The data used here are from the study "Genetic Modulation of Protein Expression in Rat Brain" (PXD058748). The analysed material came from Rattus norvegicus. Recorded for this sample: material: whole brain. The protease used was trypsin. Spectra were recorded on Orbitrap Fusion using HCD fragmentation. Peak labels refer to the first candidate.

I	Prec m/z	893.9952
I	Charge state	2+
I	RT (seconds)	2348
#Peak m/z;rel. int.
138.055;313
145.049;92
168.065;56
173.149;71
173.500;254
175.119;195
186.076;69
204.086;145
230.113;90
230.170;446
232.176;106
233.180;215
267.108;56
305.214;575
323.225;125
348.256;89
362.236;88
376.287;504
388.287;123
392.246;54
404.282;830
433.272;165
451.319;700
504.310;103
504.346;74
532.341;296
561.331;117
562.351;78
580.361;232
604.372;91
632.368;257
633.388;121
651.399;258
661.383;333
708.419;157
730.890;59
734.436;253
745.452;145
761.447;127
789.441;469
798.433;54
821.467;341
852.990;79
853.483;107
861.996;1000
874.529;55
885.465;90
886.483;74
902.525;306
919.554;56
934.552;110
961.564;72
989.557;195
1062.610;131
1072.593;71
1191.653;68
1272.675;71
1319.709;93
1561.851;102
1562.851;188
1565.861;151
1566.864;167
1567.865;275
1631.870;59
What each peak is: intact tag (305.21) | a_1 (376.29) | b_1 (404.28) | y_1 (451.32) | a_2 (504.35) | b_2 (532.34) | y_2-H2O (562.35) | y_2 (580.36) | a_3 (633.39) | y_3 (651.40) | b_3 (661.38) | y_4-CH4SO (734.44) | a_4 (761.45) | b_4 (789.44) | y_4 (798.43) | y_5-CH4SO (821.47) | precursor-CH4SO(2+) (862.00) | a_5 (874.53) | y_5 (885.47) | b_5 (902.53) | y_6-CH4SO (934.55) | a_6 (961.56) | b_6 (989.56) | y_7-CH4SO (1062.61) | b_7-CH4SO (1072.59) | y_8-CH4SO (1191.65) | b_9-CH4SO (1272.68) | y_9-CH4SO (1319.71)
Putative peptide: [+304.2071]-VQEQLSM[+15.9949]AEK[+304.2071], probability 0.99
Modified residues: a TMTpro tag on the N-terminus, oxidation on M7 and a TMTpro tag on K10; Elemental formula: C64[13C]14H133N15[15N]4O25S; Theoretical neutral mass: 1785.9792 Da; Error: -1.9 ppm; Explained intensity: 60%; Bond coverage: 9 of 9; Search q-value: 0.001; Source protein: Leucine zipper transcription factor-like protein 1 (Lztfl1, Q562C6); Protein's organism: Rattus norvegicus; Order taken from the database: none